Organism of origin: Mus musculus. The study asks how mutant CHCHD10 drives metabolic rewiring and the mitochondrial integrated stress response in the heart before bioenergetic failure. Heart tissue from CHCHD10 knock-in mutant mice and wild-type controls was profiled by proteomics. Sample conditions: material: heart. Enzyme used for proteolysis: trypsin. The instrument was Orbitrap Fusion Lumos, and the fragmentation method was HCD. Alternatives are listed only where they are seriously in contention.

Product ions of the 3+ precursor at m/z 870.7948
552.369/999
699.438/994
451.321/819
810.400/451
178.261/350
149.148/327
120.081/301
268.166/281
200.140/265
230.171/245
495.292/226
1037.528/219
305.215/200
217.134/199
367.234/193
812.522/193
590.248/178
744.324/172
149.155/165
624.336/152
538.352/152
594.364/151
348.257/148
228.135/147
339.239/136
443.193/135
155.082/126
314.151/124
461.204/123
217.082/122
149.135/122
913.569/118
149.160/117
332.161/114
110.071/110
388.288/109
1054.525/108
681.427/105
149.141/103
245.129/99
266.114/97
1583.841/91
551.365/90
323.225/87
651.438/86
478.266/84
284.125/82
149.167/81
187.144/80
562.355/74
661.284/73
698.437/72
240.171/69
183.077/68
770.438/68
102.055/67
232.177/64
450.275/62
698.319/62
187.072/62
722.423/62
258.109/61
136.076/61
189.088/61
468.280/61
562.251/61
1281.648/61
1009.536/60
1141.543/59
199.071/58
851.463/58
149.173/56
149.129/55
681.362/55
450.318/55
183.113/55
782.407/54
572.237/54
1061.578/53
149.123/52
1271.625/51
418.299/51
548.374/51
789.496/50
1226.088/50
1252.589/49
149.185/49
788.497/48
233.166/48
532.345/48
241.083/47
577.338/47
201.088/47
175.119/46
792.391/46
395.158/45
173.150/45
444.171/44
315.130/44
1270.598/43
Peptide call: NLPGLVQEGEPFSEEATLFTK[+304.2071]
Match probability: 0.99
Other contenders: none
Modified residues: a TMTpro tag on K21
Precursor error: +2.9 ppm
Intensity explained: 51%
Neutral mass: 2609.363 Da
Order not fixed by the main ion series: N1-L2, P3-L5, G9-E10, P11-F12, S13-A16
Assigned peaks: 102.055 is E immonium; 120.081 is F immonium; 200.140 is a(2); 228.135 is b(2); 266.114 is internal-GEP-H2O; 268.166 is internal-LPG; 284.125 is internal-GEP; 305.215 is intact tag; 314.151 is internal-PFS-H2O; 315.130 is internal-QEG; 332.161 is internal-PFS; 367.234 is internal-PGLV; 444.171 is internal-QEGE; 451.321 is y(1); 461.204 is internal-EPFS; 478.266 is b(5)-NH3; 495.292 is b(5); 552.369 is y(2); 577.338 is b(6)-NH3; 590.248 is internal-PFSEE; 594.364 is b(6); 624.336 is internal-PGLVQE; 661.284 is internal-PFSEEA; 681.427 is y(3)-H2O; 699.438 is y(3); 722.423 is b(7); 812.522 is y(4); 851.463 is b(8); 913.569 is y(5); 1009.536 is a(10); 1037.528 is b(10); 1281.648 is b(12)